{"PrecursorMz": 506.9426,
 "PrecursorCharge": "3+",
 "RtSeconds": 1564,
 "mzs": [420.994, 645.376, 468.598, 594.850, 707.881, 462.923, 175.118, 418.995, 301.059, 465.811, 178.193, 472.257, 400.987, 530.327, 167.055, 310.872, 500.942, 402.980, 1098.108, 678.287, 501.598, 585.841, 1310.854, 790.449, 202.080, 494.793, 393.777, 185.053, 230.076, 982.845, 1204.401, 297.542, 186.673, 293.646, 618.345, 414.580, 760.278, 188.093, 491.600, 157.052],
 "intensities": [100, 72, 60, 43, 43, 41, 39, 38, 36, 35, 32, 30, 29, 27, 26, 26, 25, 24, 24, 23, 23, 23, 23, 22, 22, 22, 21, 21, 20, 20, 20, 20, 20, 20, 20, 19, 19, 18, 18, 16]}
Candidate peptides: {"DNTEEK(me2)K(me2)SGLSVR": "high"}
Modified residues: dimethylation on K6 and dimethylation on K7 | Calculated mass: 1517.8049 Da | Bond coverage: 7 of 12 | Protein: WW domain-binding protein 11 (Wbp11, Q923D5) | Position in protein: 297-309 | Precursor neutral mass: 1517.806 Da | Residues the ladder does not order: S8-V12
Interpreted peaks: 645.376 (y11++); 468.598 (y12+++); 594.850 (y10++); 175.118 (y1+); 465.811 (y8++); 530.327 (y9++); 500.942 (precursor-H2O+++); 585.841 (y10-H2O++); 202.080 (a2+); 230.076 (b2+); 618.345 (y6+)

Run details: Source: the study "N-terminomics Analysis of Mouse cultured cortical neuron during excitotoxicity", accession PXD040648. Species: Mus musculus. RIPA lysates, acetone precipitation, reduction/alkylation, light/heavy formaldehyde dimethylation, 1:1 mixing, trypsin digestion, polyglycerol-aldehyde negative selection of N-terminal peptides (TAILS), SDB-RPS desalting, fractionation, LC-MS/MS on LTQ-Orbitrap. Conditions of this sample: strain: C57BL/6; material: primary cortical neurons (embryonic, 7 days in vitro); medium: neurobasal medium with B27; extract: N-terminal peptide enrichment (TAILS); fraction: fraction 1. Digestion protease: trypsin. Instrument: LTQ Orbitrap (fragmentation by HCD).